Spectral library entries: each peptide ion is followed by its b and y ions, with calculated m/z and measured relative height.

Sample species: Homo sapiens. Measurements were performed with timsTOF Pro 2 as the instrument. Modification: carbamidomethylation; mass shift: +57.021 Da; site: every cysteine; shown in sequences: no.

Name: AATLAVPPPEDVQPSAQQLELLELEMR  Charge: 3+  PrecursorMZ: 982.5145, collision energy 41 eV
- 428.250:58 b5
- 527.319:36 b6
- 548.286:33 y4
- 624.372:59 b7
- 677.329:100 y5
- 790.413:38 y6
- 903.497:28 y7
- 1032.539:45 y8
- 1145.623:45 y9
- 1210.112:45 y21^2
- 1289.674:33 b13

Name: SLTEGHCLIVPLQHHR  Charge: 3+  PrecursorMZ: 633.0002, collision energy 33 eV
- 302.171:46 b3
- 312.178:37 y2
- 443.754:100 y7^2
- 577.295:52 y4
- 690.379:28 y5
- 785.325:53 b7
- 787.432:16 y6
- 848.939:45 y14^2
- 886.501:40 y7
- 999.585:40 y8
- 1011.493:35 b9
- 1110.561:34 b10

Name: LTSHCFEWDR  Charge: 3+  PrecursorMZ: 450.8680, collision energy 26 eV
- 476.225:44 y3
- 525.217:21 y7^2
- 568.733:14 y8^2
- 599.261:100 b5
- 605.268:37 y4
- 752.336:86 y5
- 912.367:79 y6
- 1049.426:23 y7

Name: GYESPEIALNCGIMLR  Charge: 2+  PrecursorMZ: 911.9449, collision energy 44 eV
- 288.203:49 y2
- 419.243:88 y3
- 437.167:66 b4
- 589.349:59 y5
- 663.262:35 b6
- 749.380:19 y6
- 776.346:48 b7
- 847.383:16 b8
- 863.423:100 y7
- 960.467:95 b9
- 976.507:77 y8
- 1047.544:77 y9
- 1160.628:27 y10
- 1289.670:12 y11
- 1386.723:13 y12
- 1473.755:17 y13

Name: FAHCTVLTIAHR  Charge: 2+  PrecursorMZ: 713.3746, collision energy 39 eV
- 356.172:46 b3
- 383.215:69 y3
- 496.299:13 y4
- 516.202:100 b4
- 597.347:54 y5
- 617.250:48 b5
- 710.431:66 y6
- 809.499:70 y7
- 910.547:85 y8
- 930.450:46 b8
- 1070.578:79 y9

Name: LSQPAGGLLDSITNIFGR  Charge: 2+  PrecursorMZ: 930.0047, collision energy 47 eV
- 232.140:100 y2
- 379.209:81 y3
- 492.293:32 y4
- 497.272:85 b5
- 554.293:42 b6
- 606.336:90 y5
- 611.315:35 b7
- 707.383:41 y6
- 724.399:41 b8
- 820.468:46 y7
- 837.483:70 b9
- 907.500:56 y8
- 952.510:6 b10
- 1022.527:55 y9
- 1135.611:40 y10
- 1152.626:54 b12
- 1248.695:50 y11
- 1305.716:41 y12
- 1362.738:29 y13
- 1433.775:48 y14
- 1530.828:59 y15

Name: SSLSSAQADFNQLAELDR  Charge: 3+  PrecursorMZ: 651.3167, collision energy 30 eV
- 288.155:74 b3
- 403.230:61 y3
- 532.273:67 y4
- 533.257:41 b6
- 603.310:39 y5
- 710.347:58 y12^2
- 716.394:100 y6
- 847.379:39 b9
- 1291.628:43 y11

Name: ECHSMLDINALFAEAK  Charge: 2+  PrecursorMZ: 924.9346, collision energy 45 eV
- 218.150:81 y2
- 347.193:42 y3
- 427.139:63 b3
- 514.171:55 b4
- 565.298:100 y5
- 645.212:75 b5
- 678.382:48 y6
- 758.296:41 b6
- 863.462:50 y8
- 873.323:51 b7
- 976.546:20 y9
- 986.407:42 b8
- 1091.573:42 y10
- 1100.450:24 b9
- 1171.487:29 b10
- 1204.657:13 y11
- 1335.698:15 y12
- 1422.730:38 y13

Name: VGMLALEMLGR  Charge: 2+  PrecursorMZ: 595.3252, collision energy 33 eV
- 288.138:65 b3
- 345.224:60 y3
- 472.259:38 b5
- 476.265:43 y4
- 605.308:100 y5
- 714.385:27 b7
- 718.392:53 y6
- 789.429:51 y7
- 902.513:38 y8
- 1033.553:9 y9
- 1090.575:14 y10